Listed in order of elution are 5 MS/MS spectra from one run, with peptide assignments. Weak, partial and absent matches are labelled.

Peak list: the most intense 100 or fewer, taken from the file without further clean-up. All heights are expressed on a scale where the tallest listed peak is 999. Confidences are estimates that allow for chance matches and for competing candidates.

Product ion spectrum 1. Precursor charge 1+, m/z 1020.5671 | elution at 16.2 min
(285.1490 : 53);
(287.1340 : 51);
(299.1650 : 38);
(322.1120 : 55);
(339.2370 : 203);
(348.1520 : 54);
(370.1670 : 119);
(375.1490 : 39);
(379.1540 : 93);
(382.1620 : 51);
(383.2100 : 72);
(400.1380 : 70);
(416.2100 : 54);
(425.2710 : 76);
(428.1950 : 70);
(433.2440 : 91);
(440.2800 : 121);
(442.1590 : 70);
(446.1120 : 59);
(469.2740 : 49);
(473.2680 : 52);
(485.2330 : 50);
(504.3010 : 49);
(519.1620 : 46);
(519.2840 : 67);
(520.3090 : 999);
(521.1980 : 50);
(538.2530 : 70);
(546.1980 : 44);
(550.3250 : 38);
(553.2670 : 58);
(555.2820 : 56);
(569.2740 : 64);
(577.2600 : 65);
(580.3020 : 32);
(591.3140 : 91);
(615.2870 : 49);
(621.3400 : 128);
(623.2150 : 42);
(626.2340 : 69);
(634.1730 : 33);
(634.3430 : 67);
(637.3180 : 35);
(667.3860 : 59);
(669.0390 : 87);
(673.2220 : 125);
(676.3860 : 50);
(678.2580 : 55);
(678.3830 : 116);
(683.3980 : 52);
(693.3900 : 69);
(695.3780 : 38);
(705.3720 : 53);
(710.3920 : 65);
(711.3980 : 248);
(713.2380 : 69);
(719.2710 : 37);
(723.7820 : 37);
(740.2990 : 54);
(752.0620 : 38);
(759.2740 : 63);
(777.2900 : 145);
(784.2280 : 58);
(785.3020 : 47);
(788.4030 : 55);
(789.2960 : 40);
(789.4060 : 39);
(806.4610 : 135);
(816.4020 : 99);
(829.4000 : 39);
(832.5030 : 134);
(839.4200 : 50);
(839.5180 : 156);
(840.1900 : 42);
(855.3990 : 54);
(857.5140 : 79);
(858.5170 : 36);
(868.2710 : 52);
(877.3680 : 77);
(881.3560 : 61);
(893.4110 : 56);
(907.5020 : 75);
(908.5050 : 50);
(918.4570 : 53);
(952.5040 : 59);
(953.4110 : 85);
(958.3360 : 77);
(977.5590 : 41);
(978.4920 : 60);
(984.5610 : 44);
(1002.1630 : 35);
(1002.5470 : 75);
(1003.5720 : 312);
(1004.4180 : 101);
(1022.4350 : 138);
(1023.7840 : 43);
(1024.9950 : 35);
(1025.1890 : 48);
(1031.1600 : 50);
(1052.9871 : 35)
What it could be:
1) ITQGTPLKY | very high
Ions assigned:
ion	m/z
TQG internal	287.1340
PLK internal	339.2370
y(4)	520.3090
b(6)-H2O	580.3020
y(5)	621.3400
y(6)	678.3830
b(7)-H2O	693.3900
b(7)	711.3980
y(7)-H2O	788.4030
y(7)-H2O isotope	789.4060
y(7)	806.4610
b(8)	839.5180
y(8)	907.5020
y(8) isotope	908.5050
precursor-H2O	1002.5470
precursor-NH3	1003.5720

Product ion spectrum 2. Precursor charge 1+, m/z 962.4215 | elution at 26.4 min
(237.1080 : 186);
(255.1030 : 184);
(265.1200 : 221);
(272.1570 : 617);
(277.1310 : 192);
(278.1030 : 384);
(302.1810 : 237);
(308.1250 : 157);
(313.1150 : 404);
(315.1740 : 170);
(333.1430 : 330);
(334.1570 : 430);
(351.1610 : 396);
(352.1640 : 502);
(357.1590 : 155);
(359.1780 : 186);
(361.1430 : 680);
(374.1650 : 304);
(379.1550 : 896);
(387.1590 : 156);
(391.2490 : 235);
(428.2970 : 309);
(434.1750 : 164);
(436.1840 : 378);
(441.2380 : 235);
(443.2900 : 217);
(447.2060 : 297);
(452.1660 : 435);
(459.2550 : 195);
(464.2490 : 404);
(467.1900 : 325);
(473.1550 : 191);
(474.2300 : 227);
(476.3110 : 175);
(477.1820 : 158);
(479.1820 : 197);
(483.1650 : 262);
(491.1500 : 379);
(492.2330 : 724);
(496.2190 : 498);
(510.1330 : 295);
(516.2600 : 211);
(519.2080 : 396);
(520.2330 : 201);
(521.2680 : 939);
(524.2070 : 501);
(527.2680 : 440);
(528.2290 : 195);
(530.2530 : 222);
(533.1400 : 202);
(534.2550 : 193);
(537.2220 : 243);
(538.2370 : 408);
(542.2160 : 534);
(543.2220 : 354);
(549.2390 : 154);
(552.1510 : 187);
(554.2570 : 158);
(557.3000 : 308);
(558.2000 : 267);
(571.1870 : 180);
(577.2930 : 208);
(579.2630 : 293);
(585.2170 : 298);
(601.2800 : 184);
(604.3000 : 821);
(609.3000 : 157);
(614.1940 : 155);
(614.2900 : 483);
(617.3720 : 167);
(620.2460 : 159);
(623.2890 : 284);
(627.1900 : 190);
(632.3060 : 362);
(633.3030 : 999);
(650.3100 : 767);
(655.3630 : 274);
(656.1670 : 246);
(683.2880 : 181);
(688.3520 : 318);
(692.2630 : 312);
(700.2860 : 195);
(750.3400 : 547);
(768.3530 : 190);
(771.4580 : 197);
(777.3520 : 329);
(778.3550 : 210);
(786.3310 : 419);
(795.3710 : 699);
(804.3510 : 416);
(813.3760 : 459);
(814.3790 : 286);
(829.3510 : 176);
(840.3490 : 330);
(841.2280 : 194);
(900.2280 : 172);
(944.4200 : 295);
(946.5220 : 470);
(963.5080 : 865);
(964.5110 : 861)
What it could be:
1) SAIYGGTYM | very high
Ions assigned:
ion	m/z
b(3)	272.1570
y(2)	313.1150
a(5)	464.2490
b(5)-H2O	474.2300
b(5)	492.2330
a(6)	521.2680
y(5)	528.2290
b(6)	549.2390
b(7)-H2O	632.3060
b(7)	650.3100
y(7)-H2O	786.3310
b(8)-H2O	795.3710
y(7)	804.3510
b(8)	813.3760
b(8) isotope	814.3790
precursor-H2O	944.4200

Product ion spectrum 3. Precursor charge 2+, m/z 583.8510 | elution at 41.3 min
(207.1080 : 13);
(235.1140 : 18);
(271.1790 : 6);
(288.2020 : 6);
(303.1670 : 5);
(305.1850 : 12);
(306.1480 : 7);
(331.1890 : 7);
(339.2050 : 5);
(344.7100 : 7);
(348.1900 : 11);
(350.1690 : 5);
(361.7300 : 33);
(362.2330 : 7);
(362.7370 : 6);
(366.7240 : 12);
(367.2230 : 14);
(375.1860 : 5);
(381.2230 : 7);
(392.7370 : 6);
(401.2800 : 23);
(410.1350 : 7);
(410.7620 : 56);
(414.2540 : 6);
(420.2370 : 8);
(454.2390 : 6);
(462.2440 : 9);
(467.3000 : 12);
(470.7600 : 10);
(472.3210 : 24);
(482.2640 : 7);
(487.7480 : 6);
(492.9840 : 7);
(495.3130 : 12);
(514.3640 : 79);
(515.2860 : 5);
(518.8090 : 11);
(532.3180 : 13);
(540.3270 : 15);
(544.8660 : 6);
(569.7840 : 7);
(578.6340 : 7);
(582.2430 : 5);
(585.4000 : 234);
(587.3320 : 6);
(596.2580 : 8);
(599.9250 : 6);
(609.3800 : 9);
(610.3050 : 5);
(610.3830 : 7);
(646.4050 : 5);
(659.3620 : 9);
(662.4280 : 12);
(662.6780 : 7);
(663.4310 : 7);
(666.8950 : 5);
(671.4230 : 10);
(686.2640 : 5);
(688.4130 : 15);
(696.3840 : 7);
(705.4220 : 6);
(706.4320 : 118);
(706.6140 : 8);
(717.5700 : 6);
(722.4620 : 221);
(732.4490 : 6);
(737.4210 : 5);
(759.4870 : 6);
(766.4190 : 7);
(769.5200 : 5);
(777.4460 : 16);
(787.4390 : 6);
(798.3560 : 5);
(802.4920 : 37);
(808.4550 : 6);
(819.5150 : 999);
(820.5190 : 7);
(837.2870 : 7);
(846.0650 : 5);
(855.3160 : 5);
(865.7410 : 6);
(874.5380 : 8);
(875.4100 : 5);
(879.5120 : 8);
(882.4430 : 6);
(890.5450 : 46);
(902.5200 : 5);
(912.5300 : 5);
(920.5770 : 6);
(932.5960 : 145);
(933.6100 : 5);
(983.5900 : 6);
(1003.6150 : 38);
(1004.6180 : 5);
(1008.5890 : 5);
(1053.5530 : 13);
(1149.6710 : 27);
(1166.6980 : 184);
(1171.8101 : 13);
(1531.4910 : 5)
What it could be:
1) YALPHAILRL | very high
Ions assigned:
ion	m/z
a(2)	207.1080
b(2)	235.1140
y(2)-NH3	271.1790
y(2)	288.2020
PHA internal	306.1480
b(3)	348.1900
y(6)++	361.7300
y(6)++ isotope	362.2330
y(6)++ 2nd isotope	362.7370
y(3)	401.2800
y(4)	514.3640
PHAIL internal	532.3180
PHAILR internal	688.4130
y(6)-NH3	705.4220
y(6)	722.4620
b(7)	766.4190
y(7)-NH3	802.4920
y(7)	819.5150
y(7) isotope	820.5190
b(8)	879.5120
y(8)	932.5960
y(8) isotope	933.6100
y(9)	1003.6150
y(9) isotope	1004.6180
precursor	1166.6980

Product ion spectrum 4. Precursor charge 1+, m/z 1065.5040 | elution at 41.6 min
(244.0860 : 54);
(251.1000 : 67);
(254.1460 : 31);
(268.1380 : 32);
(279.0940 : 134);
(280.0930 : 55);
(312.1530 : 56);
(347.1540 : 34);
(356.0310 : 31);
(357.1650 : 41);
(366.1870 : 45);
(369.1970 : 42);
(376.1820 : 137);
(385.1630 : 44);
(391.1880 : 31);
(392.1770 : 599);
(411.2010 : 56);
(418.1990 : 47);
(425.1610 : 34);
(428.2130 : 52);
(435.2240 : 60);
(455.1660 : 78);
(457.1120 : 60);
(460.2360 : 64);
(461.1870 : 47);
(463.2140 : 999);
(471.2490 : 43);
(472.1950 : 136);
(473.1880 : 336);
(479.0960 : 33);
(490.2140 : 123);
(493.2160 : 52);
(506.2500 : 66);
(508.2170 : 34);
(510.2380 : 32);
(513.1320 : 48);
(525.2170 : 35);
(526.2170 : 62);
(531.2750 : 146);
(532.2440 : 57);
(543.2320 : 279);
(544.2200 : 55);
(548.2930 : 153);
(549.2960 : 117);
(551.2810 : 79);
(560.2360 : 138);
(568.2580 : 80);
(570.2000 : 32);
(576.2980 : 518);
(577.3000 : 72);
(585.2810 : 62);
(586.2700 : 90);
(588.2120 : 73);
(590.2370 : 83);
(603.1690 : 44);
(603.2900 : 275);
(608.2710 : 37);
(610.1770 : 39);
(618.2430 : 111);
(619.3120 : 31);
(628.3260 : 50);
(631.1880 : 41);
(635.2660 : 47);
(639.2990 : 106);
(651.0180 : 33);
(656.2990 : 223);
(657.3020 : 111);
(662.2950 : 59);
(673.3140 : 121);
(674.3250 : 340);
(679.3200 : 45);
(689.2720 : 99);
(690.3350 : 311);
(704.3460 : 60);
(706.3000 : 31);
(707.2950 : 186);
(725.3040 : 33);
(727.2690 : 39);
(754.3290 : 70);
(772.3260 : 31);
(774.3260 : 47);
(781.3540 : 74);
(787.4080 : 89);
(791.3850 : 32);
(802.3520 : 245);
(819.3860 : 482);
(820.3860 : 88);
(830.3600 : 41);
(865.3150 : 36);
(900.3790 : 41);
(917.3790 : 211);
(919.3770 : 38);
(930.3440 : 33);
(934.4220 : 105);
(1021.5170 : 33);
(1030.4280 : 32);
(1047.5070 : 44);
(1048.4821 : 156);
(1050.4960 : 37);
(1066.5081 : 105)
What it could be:
1) DYIALNEDL | moderate
2) DYLALNEDL | very low
I/L variants: identical fragment masses.
Ions assigned for the first candidate:
ion	m/z
NE internal	244.0860
a(2)	251.1000
b(2)	279.0940
b(2) isotope	280.0930
b(3)	392.1770
ALNE internal	428.2130
a(4)	435.2240
b(4)	463.2140
y(4)-H2O	472.1950
y(4)-NH3	473.1880
y(4)	490.2140
b(5)	576.2980
b(5) isotope	577.3000
y(5)-H2O	585.2810
y(5)-NH3	586.2700
y(5)	603.2900
b(6)-NH3	673.3140
y(6)	674.3250
b(6)	690.3350
y(7)	787.4080
a(7)	791.3850
b(7)-NH3	802.3520
b(7)	819.3860
b(7) isotope	820.3860
b(8)-NH3	917.3790
b(8)	934.4220
precursor-H2O	1047.5070
precursor-NH3	1048.4821

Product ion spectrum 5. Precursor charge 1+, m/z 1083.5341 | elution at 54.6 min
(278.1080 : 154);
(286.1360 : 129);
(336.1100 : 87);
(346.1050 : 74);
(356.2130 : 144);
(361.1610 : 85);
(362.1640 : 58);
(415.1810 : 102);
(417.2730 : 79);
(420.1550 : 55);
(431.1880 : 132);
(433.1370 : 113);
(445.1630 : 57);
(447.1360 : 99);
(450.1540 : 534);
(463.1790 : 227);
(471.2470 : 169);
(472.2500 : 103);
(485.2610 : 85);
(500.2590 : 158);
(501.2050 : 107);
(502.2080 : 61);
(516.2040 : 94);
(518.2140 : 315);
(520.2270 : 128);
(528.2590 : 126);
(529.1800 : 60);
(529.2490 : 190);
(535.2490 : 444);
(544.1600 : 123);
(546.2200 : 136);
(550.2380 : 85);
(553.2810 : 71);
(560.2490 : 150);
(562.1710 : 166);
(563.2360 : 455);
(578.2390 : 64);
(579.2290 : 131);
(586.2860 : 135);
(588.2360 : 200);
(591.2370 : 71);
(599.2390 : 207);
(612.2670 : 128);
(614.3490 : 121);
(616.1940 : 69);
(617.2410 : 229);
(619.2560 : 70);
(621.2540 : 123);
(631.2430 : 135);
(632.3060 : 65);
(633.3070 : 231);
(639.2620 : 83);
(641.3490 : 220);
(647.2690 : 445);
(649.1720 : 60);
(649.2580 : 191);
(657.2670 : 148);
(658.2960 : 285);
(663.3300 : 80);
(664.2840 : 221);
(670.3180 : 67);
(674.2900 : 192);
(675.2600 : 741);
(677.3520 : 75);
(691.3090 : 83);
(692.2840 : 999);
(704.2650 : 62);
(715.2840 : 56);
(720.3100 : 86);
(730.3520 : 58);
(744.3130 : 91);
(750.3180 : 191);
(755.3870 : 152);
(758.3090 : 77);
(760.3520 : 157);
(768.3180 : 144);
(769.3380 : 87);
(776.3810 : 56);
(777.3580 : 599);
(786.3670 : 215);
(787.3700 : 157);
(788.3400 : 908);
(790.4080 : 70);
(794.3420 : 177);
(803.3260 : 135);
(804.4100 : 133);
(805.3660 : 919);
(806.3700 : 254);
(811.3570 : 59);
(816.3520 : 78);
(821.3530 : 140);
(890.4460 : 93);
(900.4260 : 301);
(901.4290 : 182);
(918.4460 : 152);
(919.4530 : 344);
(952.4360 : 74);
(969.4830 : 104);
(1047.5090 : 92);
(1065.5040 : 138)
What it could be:
1) NYGDIELLF | very high
Ions assigned:
ion	m/z
b(2)	278.1080
GDI internal	286.1360
YGD internal	336.1100
IEL internal	356.2130
GDIE internal	415.1810
b(4)-NH3	433.1370
b(4)	450.1540
DIEL internal	471.2470
DIEL internal isotope	472.2500
a(5)	535.2490
b(5)-NH3	546.2200
b(5)	563.2360
a(6)	664.2840
b(6)-H2O	674.2900
b(6)-NH3	675.2600
b(6)	692.2840
a(7)	777.3580
b(7)-NH3	788.3400
b(7)	805.3660
b(7) isotope	806.3700
a(8)	890.4460
b(8)-H2O	900.4260
b(8)-H2O isotope	901.4290
b(8)	918.4460
y(8)	969.4830
precursor-H2O	1065.5040

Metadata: The origin of the sample is Homo sapiens. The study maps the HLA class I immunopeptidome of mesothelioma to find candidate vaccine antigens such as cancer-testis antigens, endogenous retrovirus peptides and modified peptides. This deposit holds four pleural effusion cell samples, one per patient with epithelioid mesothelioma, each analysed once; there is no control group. Experimental condition: material: pleural effusion cells; clinical group: epithelioid malignant pleural mesothelioma; extract: HLA class I peptides (W6/32 immunoprecipitation). Undigested sample; no protease applied. Instrument = Bruker Daltonics timsTOF series.